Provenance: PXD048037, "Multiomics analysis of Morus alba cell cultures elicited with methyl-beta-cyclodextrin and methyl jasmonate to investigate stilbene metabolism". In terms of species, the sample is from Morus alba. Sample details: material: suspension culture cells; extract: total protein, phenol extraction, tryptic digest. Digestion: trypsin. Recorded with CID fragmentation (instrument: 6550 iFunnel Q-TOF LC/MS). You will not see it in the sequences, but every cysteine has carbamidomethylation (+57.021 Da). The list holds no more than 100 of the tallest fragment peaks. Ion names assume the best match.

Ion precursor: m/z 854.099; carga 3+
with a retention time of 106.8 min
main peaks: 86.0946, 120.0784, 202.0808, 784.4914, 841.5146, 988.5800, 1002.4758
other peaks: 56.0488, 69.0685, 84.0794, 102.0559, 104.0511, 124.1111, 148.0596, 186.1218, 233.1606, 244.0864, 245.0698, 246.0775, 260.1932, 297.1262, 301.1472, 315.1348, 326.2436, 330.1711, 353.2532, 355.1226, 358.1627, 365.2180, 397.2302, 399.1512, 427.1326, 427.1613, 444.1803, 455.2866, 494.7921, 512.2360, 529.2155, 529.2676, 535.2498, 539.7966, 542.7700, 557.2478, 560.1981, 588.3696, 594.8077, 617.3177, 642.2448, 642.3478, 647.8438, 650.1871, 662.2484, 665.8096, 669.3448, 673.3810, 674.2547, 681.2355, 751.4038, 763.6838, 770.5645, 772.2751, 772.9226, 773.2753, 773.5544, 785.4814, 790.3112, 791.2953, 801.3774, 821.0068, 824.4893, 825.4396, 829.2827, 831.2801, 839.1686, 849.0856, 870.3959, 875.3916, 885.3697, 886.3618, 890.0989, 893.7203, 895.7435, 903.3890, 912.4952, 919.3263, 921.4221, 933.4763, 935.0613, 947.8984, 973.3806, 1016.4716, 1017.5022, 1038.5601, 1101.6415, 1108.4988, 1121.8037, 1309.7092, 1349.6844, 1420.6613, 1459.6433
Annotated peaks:
  260.1932 y2
  588.3696 y5
  784.4914 y7
  841.5146 y8
  988.5800 y9
  494.7921 y9++
  673.3810 y12++
  772.9226 y14++
  202.0808 b2
  301.1472 b3
  790.3112 b7
  903.3890 b8
  1016.4716 b9
  1459.6433 b13
  824.4893 y8-NH3
  642.2448 b6-NH3
  773.2753 b7-NH3
  885.3697 b8-H2O
  886.3618 b8-NH3
  875.3916 a8
  358.1627 int(DEI)
  84.0794 imm K-NH3
  86.0946 imm L/I
  102.0559 imm E
  104.0511 imm M
  120.0784 imm F
Sequences that fit:
1. SNVQDDMLIAQDEIFGPVQSILK (highly likely, 90%)
Modified residues: none
Molecular formula: C112H182N28O38S
Share of listed intensity explained: 40%
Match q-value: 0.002
Protein match: aldehyde dehydrogenase (NAD(+)) (L484_014994, W9RMT5)
Position in protein: 432-454
Measured neutral mass: 2559.275 Da
Specificity: one end was not made by the enzyme
Stretches of unproven order: S1-N2, Q4-M7, A10-Q11, D12-E13, P17-V18, Q19-I21, L22-K23